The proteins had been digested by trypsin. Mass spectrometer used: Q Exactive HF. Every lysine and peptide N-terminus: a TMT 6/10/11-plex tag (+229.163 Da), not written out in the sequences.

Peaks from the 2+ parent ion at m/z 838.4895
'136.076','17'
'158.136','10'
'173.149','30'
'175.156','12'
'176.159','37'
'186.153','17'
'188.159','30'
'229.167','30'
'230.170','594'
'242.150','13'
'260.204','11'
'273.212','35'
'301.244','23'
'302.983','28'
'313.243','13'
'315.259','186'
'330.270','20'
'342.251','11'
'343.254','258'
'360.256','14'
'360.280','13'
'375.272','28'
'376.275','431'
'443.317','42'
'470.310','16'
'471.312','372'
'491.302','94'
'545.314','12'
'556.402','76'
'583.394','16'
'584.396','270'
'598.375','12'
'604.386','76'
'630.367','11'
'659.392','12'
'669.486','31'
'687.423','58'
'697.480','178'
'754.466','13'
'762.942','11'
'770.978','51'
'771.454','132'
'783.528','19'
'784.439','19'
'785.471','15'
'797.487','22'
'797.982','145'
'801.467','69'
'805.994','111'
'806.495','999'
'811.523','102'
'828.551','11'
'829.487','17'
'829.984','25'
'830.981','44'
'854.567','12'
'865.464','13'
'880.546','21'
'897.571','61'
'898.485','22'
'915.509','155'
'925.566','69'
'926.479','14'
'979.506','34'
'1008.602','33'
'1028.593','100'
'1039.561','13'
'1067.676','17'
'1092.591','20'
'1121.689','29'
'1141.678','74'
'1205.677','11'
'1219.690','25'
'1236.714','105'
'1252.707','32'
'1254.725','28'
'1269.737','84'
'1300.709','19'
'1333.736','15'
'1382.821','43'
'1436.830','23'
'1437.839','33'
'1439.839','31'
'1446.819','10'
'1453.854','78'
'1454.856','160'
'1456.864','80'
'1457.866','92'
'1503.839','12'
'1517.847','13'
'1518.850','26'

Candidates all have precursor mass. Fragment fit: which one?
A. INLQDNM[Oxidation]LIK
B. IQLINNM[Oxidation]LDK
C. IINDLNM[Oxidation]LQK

Candidate B: IQLINNM[Oxidation]LDK. Matched b and y ions: 5 for A, 15 for B and 4 for C.

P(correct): 99%
Identified fragments:
| m/z | ion |
|---|---|
| 806.495 | precursor-CH4SO++ |
| 230.170 | tag ion |
| 376.275 | y1 |
| 471.312 | b2 |
| 584.396 | b3 |
| 343.254 | b1 |
| 315.259 | a1 |
| 697.480 | b4 |
| 915.509 | y6-CH4SO |
| 1236.714 | b9-CH4SO |
| 811.523 | b5 |
| 1028.593 | y7-CH4SO |
| 491.302 | y2 |
| 1269.737 | y9-CH4SO |
| 604.386 | y3 |
| 556.402 | a3 |
| 1141.678 | y8-CH4SO |
| 925.566 | b6 |
| 801.467 | y5-CH4SO |
| 897.571 | a6 |
| 687.423 | y4-CH4SO |
| 443.317 | a2 |
| 979.506 | y6 |
| 1008.602 | b7-CH4SO |
| 669.486 | a4 |
| 1121.689 | b8-CH4SO |
| 829.984 | precursor-NH3++ |
| 1092.591 | y7 |
| 1300.709 | b9 |
| 783.528 | a5 |
| 829.487 | precursor-H2O++ |
| 1333.736 | y9 |
| 865.464 | y5 |
| 1205.677 | y8 |